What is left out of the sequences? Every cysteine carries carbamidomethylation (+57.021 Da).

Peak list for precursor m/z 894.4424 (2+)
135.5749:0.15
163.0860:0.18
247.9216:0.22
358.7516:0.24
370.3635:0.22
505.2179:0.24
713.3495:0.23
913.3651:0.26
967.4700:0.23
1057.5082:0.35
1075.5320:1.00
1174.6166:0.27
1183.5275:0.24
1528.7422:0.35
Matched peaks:
713.3495	b6
1057.5082	b10
1075.5320	y10
1174.6166	y11
Top candidate: LFESHVTGDANEELVK, probability 0.60
Precursor neutral mass: 1786.870 Da

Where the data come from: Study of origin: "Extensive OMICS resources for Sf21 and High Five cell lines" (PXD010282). Species listed for the study: Spodoptera frugiperda and Trichoplusia ni. Sample details: strain: High Five; material: cells; extract: tryptic peptides, high pH reversed-phase prefractionated; method: MaxQuant Andromeda peak list, HCD FTMS. The proteins were cleaved with trypsin. Fragment m/z values are singly charged equivalents where a charge could be assigned, and as recorded otherwise.